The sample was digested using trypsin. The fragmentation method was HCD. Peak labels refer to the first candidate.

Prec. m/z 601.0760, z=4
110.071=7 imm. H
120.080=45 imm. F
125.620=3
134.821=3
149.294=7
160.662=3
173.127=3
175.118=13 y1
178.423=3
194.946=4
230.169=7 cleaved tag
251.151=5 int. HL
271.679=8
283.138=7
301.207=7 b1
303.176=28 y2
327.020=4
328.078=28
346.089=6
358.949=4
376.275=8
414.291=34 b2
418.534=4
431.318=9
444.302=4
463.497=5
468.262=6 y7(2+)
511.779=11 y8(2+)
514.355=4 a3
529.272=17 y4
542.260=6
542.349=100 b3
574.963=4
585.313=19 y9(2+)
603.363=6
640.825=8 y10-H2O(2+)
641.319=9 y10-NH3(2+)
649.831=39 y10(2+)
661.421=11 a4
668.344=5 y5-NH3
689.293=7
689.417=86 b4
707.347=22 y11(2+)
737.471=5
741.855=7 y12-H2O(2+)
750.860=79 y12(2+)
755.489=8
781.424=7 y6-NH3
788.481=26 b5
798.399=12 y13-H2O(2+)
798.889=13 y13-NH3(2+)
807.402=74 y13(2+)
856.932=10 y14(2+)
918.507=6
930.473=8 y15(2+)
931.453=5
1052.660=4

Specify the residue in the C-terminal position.
Arginine, symbol R.

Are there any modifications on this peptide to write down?
Yes, the peptide has a TMT 6/10/11-plex tag on the N-terminus.

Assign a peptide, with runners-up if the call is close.
[TMT6plex]-AIQFVLSDEFSHLRPEQR (very strong, 99%)

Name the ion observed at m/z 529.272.
The peak at m/z 529.272 belongs to y4, i.e. the last 4 residues (PEQR), charge 1+.

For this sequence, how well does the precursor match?
Calculated m/z: 601.0761; error: -0.2 ppm.

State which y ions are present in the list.
y1, y2, y4, y7, y8, y9, y10, y11, y12, y13, y14 and y15.

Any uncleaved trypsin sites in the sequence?
No missed sites.